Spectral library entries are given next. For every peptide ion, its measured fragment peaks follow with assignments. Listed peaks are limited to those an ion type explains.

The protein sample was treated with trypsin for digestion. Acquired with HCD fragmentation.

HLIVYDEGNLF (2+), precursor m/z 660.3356
- 102.055 | 33 [imm E];
- 110.071 | 74 [imm H];
- 120.081 | 79 [imm F];
- 136.076 | 44 [imm Y];
- 166.087 | 49 [y1];
- 172.072 | 19 [int GN];
- 200.140 | 16 [int NL-28];
- 223.156 | 44 [a2];
- 228.135 | 12 [int NL];
- 245.077 | 14 [int DE];
- 251.150 | 100 [b2];
- 279.098 | 10 [int YD];
- 279.171 | 27 [y2];
- 283.103 | 12 [int EGN-18];
- 301.114 | 14 [int EGN];
- 346.224 | 42 [b3-18];
- 364.235 | 69 [b3];
- 378.165 | 9 [int VYD];
- 408.140 | 7 [int YDE];
- 435.308 | 10 [a4];
- 463.303 | 95 [b4];
- 577.796 | 6 [b10^2];
- 598.369 | 12 [a5];
- 626.367 | 46 [b5];
- 741.394 | 85 [b6];
- 842.447 | 8 [a7];
- 852.421 | 7 [b7-18];
- 870.437 | 29 [b7];
- 927.459 | 55 [b8];
- 1013.508 | 23 [a9];
- 1023.489 | 11 [b9-18];
- 1024.478 | 6 [b9-17];
- 1041.501 | 75 [b9]
ID confidence: very high, 99%

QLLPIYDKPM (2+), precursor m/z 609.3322
- 101.071 | 9 [a1];
- 104.052 | 5 [imm M];
- 136.076 | 14 [imm Y];
- 183.149 | 69 [int LP-28];
- 199.181 | 15 [int LL-28];
- 211.144 | 61 [int LP];
- 214.155 | 100 [a2];
- 224.140 | 51 [b2-18];
- 225.123 | 15 [b2-17];
- 227.176 | 8 [int LL];
- 242.150 | 79 [b2];
- 244.129 | 22 [int DK];
- 247.111 | 72 [y2];
- 324.228 | 6 [int LLP];
- 337.223 | 20 [b3-18];
- 338.208 | 14 [b3-17];
- 355.234 | 58 [b3];
- 374.207 | 24 [int PIY];
- 375.206 | 18 [y3];
- 392.181 | 6 [int IYD];
- 407.193 | 28 [int YDK];
- 432.220 | 29 [y7^2];
- 489.234 | 61 [int PIYD];
- 547.363 | 7 [b5-18];
- 600.332 | 7 [parent-18^2];
- 617.329 | 60 [int PIYDK];
- 653.296 | 40 [y5];
- 710.421 | 8 [b6-18];
- 766.382 | 10 [y6];
- 825.448 | 5 [b7-18];
- 863.430 | 42 [y7];
- 953.547 | 7 [b8-18];
- 976.517 | 12 [y8]
ID confidence: very high, 99%